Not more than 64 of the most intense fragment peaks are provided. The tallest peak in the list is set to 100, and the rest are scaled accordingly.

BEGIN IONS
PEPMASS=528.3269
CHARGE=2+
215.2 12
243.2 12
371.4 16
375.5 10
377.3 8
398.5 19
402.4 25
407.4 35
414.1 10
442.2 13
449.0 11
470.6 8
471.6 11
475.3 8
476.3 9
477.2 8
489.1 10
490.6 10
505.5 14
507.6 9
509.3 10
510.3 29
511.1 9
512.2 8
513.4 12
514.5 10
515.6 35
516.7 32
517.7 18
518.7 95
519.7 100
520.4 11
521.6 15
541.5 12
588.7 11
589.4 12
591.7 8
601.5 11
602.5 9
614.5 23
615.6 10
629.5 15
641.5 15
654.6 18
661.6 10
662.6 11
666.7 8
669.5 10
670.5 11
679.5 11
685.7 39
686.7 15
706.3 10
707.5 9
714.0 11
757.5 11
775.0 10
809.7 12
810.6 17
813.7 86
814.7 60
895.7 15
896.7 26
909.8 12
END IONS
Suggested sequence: LEQAVLGVVK 99%
Mods: none
Mass error: +0.6 ppm
Explained intensity: 41%
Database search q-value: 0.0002
Precursor neutral mass: 1054.639 Da
Order not shown by the fragments: L1-E2, G7-V8
Fragment annotation: parent-H2O++ 519.7, y8 813.7, y7 685.7, y5 515.6, y8++ 407.4, y4 402.4, y6 614.5, b6 654.6, b8 810.6, b3 371.4, y7 13C 686.7, b4 442.2, b2 243.2, b5 541.5, a2 215.2, b9 909.8, y6 13C 615.6

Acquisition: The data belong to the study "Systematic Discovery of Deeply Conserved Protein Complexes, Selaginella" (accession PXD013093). The sample was sourced from Selaginella moellendorffii. Co-fractionation mass spectrometry of a native protein extract from the spike moss Selaginella moellendorffii to discover conserved protein complexes. One extract from green tissue was separated by size exclusion chromatography and by a triple-column ion exchange series, and each fraction was analysed by LC-MS/MS. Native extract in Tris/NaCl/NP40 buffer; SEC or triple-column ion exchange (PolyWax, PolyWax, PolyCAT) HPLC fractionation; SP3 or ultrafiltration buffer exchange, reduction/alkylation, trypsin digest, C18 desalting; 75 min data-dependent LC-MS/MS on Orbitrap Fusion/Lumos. The sample: run type: fraction series; material: green tissue; extract: native protein extract, size exclusion chromatography; fraction: SEC fraction 06. Digested with trypsin. These spectra were measured on Orbitrap Fusion Lumos. Fragment tolerance: 0.5 m/z.